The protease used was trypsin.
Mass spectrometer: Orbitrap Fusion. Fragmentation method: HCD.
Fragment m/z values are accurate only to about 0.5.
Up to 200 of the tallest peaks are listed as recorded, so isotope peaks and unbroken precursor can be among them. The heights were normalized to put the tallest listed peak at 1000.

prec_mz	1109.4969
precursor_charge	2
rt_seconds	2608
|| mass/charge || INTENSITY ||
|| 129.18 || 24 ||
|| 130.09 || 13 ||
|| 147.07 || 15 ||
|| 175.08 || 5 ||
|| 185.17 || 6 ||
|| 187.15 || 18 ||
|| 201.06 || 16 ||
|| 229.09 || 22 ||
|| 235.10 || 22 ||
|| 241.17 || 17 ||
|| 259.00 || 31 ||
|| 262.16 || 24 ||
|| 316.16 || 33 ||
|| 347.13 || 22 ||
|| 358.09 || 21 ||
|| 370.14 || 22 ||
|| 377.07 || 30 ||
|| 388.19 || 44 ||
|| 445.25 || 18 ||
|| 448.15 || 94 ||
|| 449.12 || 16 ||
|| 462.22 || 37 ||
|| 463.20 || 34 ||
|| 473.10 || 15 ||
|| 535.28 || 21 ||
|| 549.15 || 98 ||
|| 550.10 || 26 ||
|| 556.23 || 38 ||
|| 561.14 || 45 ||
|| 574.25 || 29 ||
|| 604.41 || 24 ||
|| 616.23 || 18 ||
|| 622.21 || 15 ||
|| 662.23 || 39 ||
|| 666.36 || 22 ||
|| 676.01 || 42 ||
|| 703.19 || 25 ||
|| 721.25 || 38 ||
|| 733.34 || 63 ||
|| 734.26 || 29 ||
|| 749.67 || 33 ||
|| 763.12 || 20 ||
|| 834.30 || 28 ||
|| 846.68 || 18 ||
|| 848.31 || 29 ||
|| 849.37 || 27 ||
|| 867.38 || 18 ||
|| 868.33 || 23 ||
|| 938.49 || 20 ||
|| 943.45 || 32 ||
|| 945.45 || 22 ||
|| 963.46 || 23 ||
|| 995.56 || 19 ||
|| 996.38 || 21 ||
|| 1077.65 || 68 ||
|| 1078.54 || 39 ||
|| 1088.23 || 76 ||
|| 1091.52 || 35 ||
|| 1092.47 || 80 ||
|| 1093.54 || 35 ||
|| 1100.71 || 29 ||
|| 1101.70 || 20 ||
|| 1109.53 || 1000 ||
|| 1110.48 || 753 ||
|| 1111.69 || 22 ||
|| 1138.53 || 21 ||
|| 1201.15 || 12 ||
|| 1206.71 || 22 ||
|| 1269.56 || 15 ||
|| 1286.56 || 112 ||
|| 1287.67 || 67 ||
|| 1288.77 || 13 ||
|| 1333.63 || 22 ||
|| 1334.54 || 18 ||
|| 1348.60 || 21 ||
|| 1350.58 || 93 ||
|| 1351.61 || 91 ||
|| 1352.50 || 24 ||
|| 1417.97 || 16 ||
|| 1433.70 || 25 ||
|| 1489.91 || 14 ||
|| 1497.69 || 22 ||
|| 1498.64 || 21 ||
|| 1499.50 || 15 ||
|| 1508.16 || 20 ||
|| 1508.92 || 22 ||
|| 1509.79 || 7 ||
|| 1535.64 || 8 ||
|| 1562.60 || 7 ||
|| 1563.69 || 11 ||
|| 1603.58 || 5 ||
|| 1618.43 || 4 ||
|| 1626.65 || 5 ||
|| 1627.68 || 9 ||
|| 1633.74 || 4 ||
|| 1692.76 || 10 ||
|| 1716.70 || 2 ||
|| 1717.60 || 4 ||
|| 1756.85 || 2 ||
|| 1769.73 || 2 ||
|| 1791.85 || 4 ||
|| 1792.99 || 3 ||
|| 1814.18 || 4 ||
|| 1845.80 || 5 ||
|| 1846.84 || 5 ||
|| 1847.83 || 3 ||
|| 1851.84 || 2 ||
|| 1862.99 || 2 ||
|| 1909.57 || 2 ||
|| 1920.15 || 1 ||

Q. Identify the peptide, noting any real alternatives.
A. FSVEEEFPDLSAHNNHM[+15.9949]AK, probability 0.99

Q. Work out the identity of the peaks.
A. 1350.58 (y12+), 676.01 (y12++), 721.25 (b6+), 316.16 (b3-H2O+), 749.67 (y13++), 574.25 (b5-H2O+), 1100.71 (prec-H2O++), 703.19 (b6-H2O+), 129.18 (y1-H2O+), 868.33 (b7+), 347.13 (y3-H2O+), 1497.69 (y13+), 235.10 (b2+), 1138.53 (y10+), 1498.64 (y13+ 13C), 938.49 (y8+), 867.38 (y7+), 616.23 (y5+), 445.25 (b4-H2O+), 201.06 (y2-NH3+), 147.07 (y1+), 1626.65 (y14+), 1716.70 (b15+)

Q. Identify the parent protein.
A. creatine kinase (ckb.S, A0A8J1LPR8), residues 14 to 32; number of other genes with the same peptide: 1.

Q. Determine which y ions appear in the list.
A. y1, y5, y7, y8, y10, y12, y13 and y14.

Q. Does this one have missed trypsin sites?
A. Zero.